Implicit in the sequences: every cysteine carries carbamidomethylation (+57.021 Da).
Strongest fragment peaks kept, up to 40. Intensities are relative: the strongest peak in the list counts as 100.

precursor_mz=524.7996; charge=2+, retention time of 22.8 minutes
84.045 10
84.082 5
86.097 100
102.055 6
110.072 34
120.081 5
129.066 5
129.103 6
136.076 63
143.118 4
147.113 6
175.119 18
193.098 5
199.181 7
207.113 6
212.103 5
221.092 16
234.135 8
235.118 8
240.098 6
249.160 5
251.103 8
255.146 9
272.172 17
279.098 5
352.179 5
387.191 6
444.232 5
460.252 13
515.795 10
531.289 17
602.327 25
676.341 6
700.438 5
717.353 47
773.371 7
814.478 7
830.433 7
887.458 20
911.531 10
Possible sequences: {"HPNAIELVR": 0.99}
Formula: C46H77N15O13 | Calculated monoisotopic mass: 1047.5825 Da | Bond coverage: 4 of 8 | Precursor neutral mass: 1047.585 Da
Marked peaks:
Imm-L/I: 86.097
Imm-H: 110.072
y1: 175.119
y8: 911.531
Imm-E-H2O: 84.045
precursor-H2O²⁺: 515.795
b2: 235.118
y7: 814.478
Imm-E: 102.055
y6: 700.438

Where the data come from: The proteins underwent trypsin digestion. Fragmentation = HCD.